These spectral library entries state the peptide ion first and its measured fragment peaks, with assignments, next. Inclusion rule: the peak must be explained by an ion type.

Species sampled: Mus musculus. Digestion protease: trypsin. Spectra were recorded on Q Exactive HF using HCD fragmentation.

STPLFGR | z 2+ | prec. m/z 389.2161
70.07	35	imm(P)
74.06	4	imm(T)
86.10	100	imm(L/I)
120.08	15	imm(F)
158.09	4	y1-NH3
161.09	14	a2
175.12	27	y1
189.09	11	b2
295.18	27	y5(2+)
379.21	27	y3
492.29	13	y4
589.34	17	y5
Confidence in the match: 0.95

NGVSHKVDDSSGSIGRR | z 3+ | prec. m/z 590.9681
172.07	44	b2
175.12	36	y1
225.10	27	internal-SH
271.14	42	b3
410.23	97	y8(2+)
467.74	43	y9(2+)
500.92	22	y14(3+)
501.26	30	y14(3+)+i
574.79	64	y11(2+)
585.29	100	precursor-NH3(3+)
623.33	25	b6
638.83	78	y12(2+)
707.36	51	y13(2+)
742.37	26	y14-NH3(2+)
750.88	93	y14(2+)
Confidence in the match: 0.99